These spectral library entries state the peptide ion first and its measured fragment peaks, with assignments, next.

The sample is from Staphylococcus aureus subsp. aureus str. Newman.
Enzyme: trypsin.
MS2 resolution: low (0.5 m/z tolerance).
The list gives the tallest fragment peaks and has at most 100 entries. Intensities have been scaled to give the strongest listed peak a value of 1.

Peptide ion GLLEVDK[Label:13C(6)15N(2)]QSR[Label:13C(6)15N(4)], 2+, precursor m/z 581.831
BEGIN PEAKS
171.14=0.026 <b2>
173.20=0.014
184.27=0.011
185.17=0.021 <y1>
199.20=0.017
201.03=0.017
211.27=0.011
215.48=0.011
226.22=0.012
227.28=0.012
239.27=0.030
243.22=0.077
244.13=0.012
268.26=0.066
272.14=0.027 <y2>
284.29=0.074 <b3>
296.22=0.223
300.26=0.035
314.26=0.098
326.33=0.022 <y5^2>
342.28=0.025
375.89=0.050 <y6^2>
381.48=0.085
385.13=0.056
399.40=0.129
400.32=0.138 <y3>
413.32=0.088 <b4>
427.42=0.071
431.20=0.149
440.21=0.164 <y7^2>
467.38=0.057
487.97=0.056
496.88=1.000 <y8^2>
512.48=0.068 <b5>
536.45=0.500 <y4>
553.57=0.098 <y9^2>
563.50=0.314
564.40=0.200
569.80=0.075
572.83=0.203 <precursor-H2O^2>
573.54=0.118
627.43=0.072 <b6>
633.60=0.015
634.71=0.014
650.55=0.066
651.47=0.527 <y5>
652.46=0.055 <y5 isotope>
675.33=0.014
714.81=0.016
718.63=0.015
731.48=0.023
732.61=0.034 <y6-H2O>
745.89=0.019
749.37=0.110
750.55=0.596 <y6>
751.59=0.107 <y6 isotope>
774.70=0.020
792.33=0.023
793.32=0.012
826.64=0.010
861.66=0.052 <y7-H2O>
871.62=0.017
877.69=0.028
878.68=0.088
879.59=0.511 <y7>
880.71=0.034 <y7 isotope>
891.64=0.066 <b8>
892.74=0.018 <b8 isotope>
978.71=0.023 <b9>
979.66=0.017 <b9 isotope>
992.00=0.031
992.70=0.142 <y8>
993.73=0.038 <y8 isotope>
994.36=0.011
996.78=0.018
END PEAKS
Estimated confidence: confident, 99%

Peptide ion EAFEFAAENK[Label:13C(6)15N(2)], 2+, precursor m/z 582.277
BEGIN PEAKS
167.05=0.013
183.09=0.020 <b2-H2O>
184.12=0.026 <b2-NH3>
185.16=0.023
197.13=0.011
199.18=0.016
201.16=0.044 <b2>
202.02=0.014
205.21=0.010
213.15=0.023
217.15=0.019
219.10=0.033
226.14=0.012
227.14=0.028
228.22=0.010
230.11=0.026
232.12=0.012
234.19=0.019
237.18=0.013
238.19=0.013
239.99=0.021
244.18=0.018
245.13=0.013
247.17=0.023
248.27=0.016
249.15=0.041
255.13=0.034
256.25=0.058
268.26=0.053
269.20=0.107 <y2>
277.09=0.254
302.16=0.047
327.16=0.068
330.22=0.186 <b3-H2O>
380.32=0.084 <y3-H2O>
397.32=0.071
398.27=0.193 <y3>
413.67=0.184
414.35=0.077
424.22=0.120
459.29=0.324 <b4-H2O>
463.12=0.167
468.43=0.131
469.30=0.569 <y4>
482.28=0.242 <y8^2>
525.77=0.215
540.34=0.759 <y5>
555.61=0.189
564.49=0.758
569.72=0.275
570.60=0.204
573.15=1.000 <precursor-H2O^2>
606.19=0.475
655.17=0.166
670.47=0.153 <y6-NH3>
677.26=0.521 <b6-H2O>
687.45=0.929 <y6>
690.71=0.225
691.75=0.337
701.13=0.245
743.50=0.183
748.49=0.240
750.68=0.138
757.65=0.430
761.49=0.290
815.42=0.095
816.45=0.381 <y7>
819.88=0.117
822.63=0.086
877.46=0.107 <b8-H2O>
878.61=0.052 <b8-H2O isotope>
881.64=0.059
890.49=0.134
891.58=0.063
895.36=0.062 <b8>
908.66=0.096
914.45=0.295
962.66=0.047
963.58=0.186 <y8>
968.60=0.038
1009.64=0.051
1010.46=0.045
1017.93=0.062
1049.61=0.024
1065.81=0.020
1111.59=0.011
END PEAKS
Estimated confidence: confident, 99%

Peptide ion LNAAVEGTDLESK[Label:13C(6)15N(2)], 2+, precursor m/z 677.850
BEGIN PEAKS
211.11=0.020 <b2-NH3>
212.12=0.012
213.07=0.013
226.07=0.010
228.01=0.056
234.15=0.019
242.11=0.052 <y2>
252.17=0.022
254.12=0.025
257.06=0.084
281.21=0.023 <b3-H2O>
299.12=0.124 <b3>
311.17=0.027
325.21=0.054
339.21=0.040
342.21=0.029
353.23=0.089 <b4-NH3 or y3-H2O>
356.13=0.082
370.26=0.083 <b4>
371.23=0.043 <y3>
424.19=0.059
452.30=0.101 <b5-NH3>
462.30=0.109
463.31=0.140
469.23=0.126 <b5>
484.31=0.101 <y4>
485.34=0.049
493.39=0.046 <y9^2>
535.63=0.093
545.34=0.058
562.65=0.109
571.25=0.085
581.25=0.118 <b6-NH3 or y5-H2O>
590.88=0.083
598.36=0.175 <b6>
599.36=0.098 <y5>
633.24=0.107
655.54=0.128 <b7>
659.50=0.567
660.43=0.367
666.21=0.105
668.62=0.632 <precursor-H2O^2>
669.36=0.110
700.42=0.088 <y6>
728.56=0.058
739.41=0.059
756.52=0.094 <b8>
757.43=0.647 <y7>
765.65=0.071
773.16=0.036
780.07=0.047
816.38=0.039
830.79=0.081
865.74=0.052
866.49=0.062
868.45=0.134 <y8-H2O>
884.60=0.048
885.66=0.154
886.51=1.000 <y8>
894.80=0.186
895.57=0.073
933.74=0.040
950.62=0.031
966.86=0.033
967.69=0.031
984.62=0.149 <b10>
985.55=0.512 <y9>
1009.63=0.032
1013.57=0.061
1039.68=0.028
1056.47=0.289 <y10>
1095.71=0.044 <b11-H2O>
1109.77=0.029
1112.81=0.030
1113.65=0.060 <b11>
1126.43=0.028
1127.64=0.301 <y11>
1141.68=0.026
1182.60=0.014 <b12-H2O>
1199.71=0.029
1200.73=0.029
1226.82=0.013
1241.68=0.015 <y12>
1252.81=0.013
END PEAKS
Estimated confidence: confident, 99%

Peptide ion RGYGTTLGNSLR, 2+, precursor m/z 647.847
BEGIN PEAKS
271.27=0.010
327.21=0.016
355.24=0.011
358.23=0.015
375.31=0.014
434.32=0.013
472.44=0.023 <y4-NH3>
483.28=0.012
484.32=0.012
489.42=0.013 <y4>
495.43=0.048
504.43=0.035 <b10^2>
529.20=0.032
535.38=0.016
541.43=0.012
546.39=0.038 <y5>
617.23=0.081
618.18=0.075
625.87=0.193
626.60=0.102
629.60=0.100
630.56=0.167
639.30=1.000 <precursor-H2O^2>
639.93=0.252
721.45=0.023
732.61=0.019
749.51=0.072 <b7>
750.58=0.022 <b7 isotope>
751.72=0.010
760.59=0.025 <y7>
761.54=0.011 <y7 isotope>
789.62=0.010
806.61=0.042 <b8>
807.61=0.011 <b8 isotope>
823.45=0.023
861.62=0.016
903.58=0.012
918.68=0.031 <y9>
920.61=0.052 <b9>
921.60=0.020 <b9 isotope>
925.69=0.013
979.64=0.015
989.68=0.023 <b10-H2O>
990.67=0.019
1007.64=0.082 <b10>
1008.68=0.021 <b10 isotope>
1075.75=0.016
1081.73=0.042 <y10>
1082.77=0.018 <y10 isotope>
1092.70=0.068 <a11>
1093.77=0.021
1103.67=0.027 <b11-NH3>
1120.76=0.101 <b11>
1121.75=0.043
1138.77=0.118 <y11>
1139.73=0.035 <y11 isotope>
1235.86=0.035
END PEAKS
Estimated confidence: confident, 99%